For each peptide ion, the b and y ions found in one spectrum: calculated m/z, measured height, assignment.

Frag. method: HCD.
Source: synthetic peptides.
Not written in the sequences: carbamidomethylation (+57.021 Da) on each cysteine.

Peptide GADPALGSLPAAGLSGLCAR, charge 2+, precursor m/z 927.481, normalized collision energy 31
129.066/1 (b_2) | 175.119/2 (y_1) | 244.093/2 (b_3) | 246.156/1 (y_2) | 341.146/3 (b_4) | 406.187/2 (y_3) | 412.183/7 (b_5) | 519.271/1 (y_4) | 525.267/11 (b_6) | 536.782/2 (y_11(2+))
576.292/2 (y_5) | 582.288/5 (b_7) | 593.324/1 (y_12(2+)) | 663.324/4 (y_6) | 669.320/5 (b_8) | 776.408/1 (y_7) | 782.404/7 (b_9) | 805.938/2 (y_17(2+)) | 833.430/9 (y_8) | 904.467/6 (y_9)
975.504/3 (y_10) | 1072.557/100 (y_11) | 1185.641/11 (y_12) | 1272.673/11 (y_13) | 1329.694/41 (y_14) | 1442.778/7 (y_15) | 1513.816/2 (y_16) | 1610.868/1 (y_17)

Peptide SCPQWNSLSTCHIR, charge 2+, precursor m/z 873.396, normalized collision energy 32
175.119/18 (y_1) | 248.070/21 (b_2) | 288.203/5 (y_2) | 425.262/5 (y_3) | 637.309/4 (y_10(2+)) | 686.340/14 (y_5) | 749.865/100 (y_12(2+)) | 773.372/29 (y_6) | 886.456/22 (y_7) | 973.488/39 (y_8)
1087.531/61 (y_9) | 1273.611/57 (y_10) | 1498.722/22 (y_12)

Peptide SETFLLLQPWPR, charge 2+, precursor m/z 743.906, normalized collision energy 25
175.119/2 (y_1) | 217.082/13 (b_2) | 272.172/21 (y_2) | 318.130/16 (b_3) | 398.727/1 (y_6(2+)) | 455.269/1 (y_7(2+)) | 458.251/3 (y_3) | 465.198/11 (b_4) | 511.811/2 (y_8(2+)) | 555.304/100 (y_4)
578.282/22 (b_5) | 585.345/2 (y_9(2+)) | 635.869/3 (y_10(2+)) | 683.362/68 (y_5) | 691.366/24 (b_6) | 796.446/71 (y_6) | 804.450/13 (b_7) | 909.531/58 (y_7) | 932.509/6 (b_8) | 1022.615/28 (y_8)
1029.562/1 (b_9) | 1169.683/10 (y_9) | 1215.641/2 (b_10) | 1270.731/6 (y_10) | 1312.694/1 (b_11)

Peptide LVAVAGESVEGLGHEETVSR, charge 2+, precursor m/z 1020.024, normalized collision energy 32
175.119/9 (y_1) | 213.160/51 (b_2) | 262.151/14 (y_2) | 284.197/100 (b_3) | 361.219/6 (y_3) | 383.265/18 (b_4) | 454.302/5 (b_5) | 462.267/15 (y_4) | 511.324/5 (b_6) | 542.773/4 (y_10(2+))
591.310/12 (y_5) | 607.294/3 (y_11(2+)) | 640.366/4 (b_7) | 700.344/5 (y_13(2+)) | 720.352/12 (y_6) | 727.398/4 (b_8) | 764.866/3 (y_14(2+)) | 793.376/12 (y_15(2+)) | 828.895/20 (y_16(2+)) | 857.411/16 (y_7)
878.429/15 (y_17(2+)) | 913.948/17 (y_18(2+)) | 914.433/60 (y_8) | 963.482/4 (y_19(2+)) | 1027.517/12 (y_9) | 1084.538/55 (y_10) | 1213.581/48 (y_11) | 1312.649/23 (y_12) | 1399.681/39 (y_13) | 1448.738/3 (b_15)
1528.724/8 (y_14) | 1585.745/52 (y_15) | 1656.782/49 (y_16) | 1755.851/7 (y_17) | 1826.888/8 (y_18)

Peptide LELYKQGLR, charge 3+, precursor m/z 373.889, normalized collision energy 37
175.119/58 (y_1) | 243.134/27 (b_2) | 288.203/5 (y_2) | 301.193/11 (y_5(2+)) | 345.224/48 (y_3) | 356.218/1 (b_3) | 382.724/6 (y_6(2+)) | 473.274/100 (b_8(2+)) | 473.283/100 (y_4) | 601.378/82 (y_5)
764.441/50 (y_6) | 877.525/1 (y_7)

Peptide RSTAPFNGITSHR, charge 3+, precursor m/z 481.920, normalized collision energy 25
175.119/12 (y_1) | 250.632/10 (y_4(2+)) | 257.143/21 (b_5(2+)) | 307.174/6 (y_5(2+)) | 312.178/5 (y_2) | 330.677/2 (b_6(2+)) | 335.685/9 (y_6(2+)) | 345.188/2 (b_3) | 387.698/6 (b_7(2+)) | 392.707/12 (y_7(2+))
399.210/14 (y_3) | 416.209/18 (b_8(2+)) | 416.225/41 (b_4) | 466.241/3 (y_8(2+)) | 472.751/5 (b_9(2+)) | 500.258/100 (y_4) | 514.767/8 (y_9(2+)) | 523.275/4 (b_10(2+)) | 550.286/3 (y_10(2+)) | 613.342/12 (y_5)
644.326/2 (y_12(2+)) | 660.346/32 (b_6) | 670.363/29 (y_6) | 774.389/9 (b_7) | 784.406/16 (y_7) | 831.411/43 (b_8) | 931.474/3 (y_8) | 944.495/3 (b_9)

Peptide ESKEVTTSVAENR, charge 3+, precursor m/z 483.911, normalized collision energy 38
173.092/4 (b_3(2+)) | 175.119/13 (y_1) | 217.082/1 (b_2) | 245.124/2 (y_4(2+)) | 289.162/36 (y_2) | 345.177/3 (b_3) | 418.204/23 (y_3) | 474.219/5 (b_4) | 489.242/100 (y_4) | 553.278/1 (y_10(2+))
573.288/3 (b_5) | 588.310/29 (y_5) | 638.307/5 (b_12(2+)) | 674.336/2 (b_6) | 675.342/30 (y_6) | 776.390/8 (y_7) | 862.415/1 (b_8) | 877.437/1 (y_8)

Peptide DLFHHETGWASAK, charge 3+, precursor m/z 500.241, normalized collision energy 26
147.113/14 (y_1) | 218.150/5 (y_2) | 229.118/23 (b_2) | 281.653/2 (y_5(2+)) | 305.182/8 (y_3) | 310.164/1 (y_6(2+)) | 325.656/3 (b_5(2+)) | 360.687/1 (y_7(2+)) | 376.187/4 (b_3) | 376.219/12 (y_4)
390.177/14 (b_6(2+)) | 425.209/1 (y_8(2+)) | 440.701/12 (b_7(2+)) | 469.212/6 (b_8(2+)) | 493.738/20 (y_9(2+)) | 513.246/4 (b_4) | 562.268/45 (y_10(2+)) | 597.770/7 (b_10(2+)) | 619.320/16 (y_6) | 635.802/100 (y_11(2+))
641.286/7 (b_11(2+)) | 650.305/7 (b_5) | 692.344/2 (y_12(2+)) | 720.367/11 (y_7) | 779.347/2 (b_6) | 849.410/6 (y_8) | 880.395/1 (b_7) | 937.416/1 (b_8) | 986.469/12 (y_9)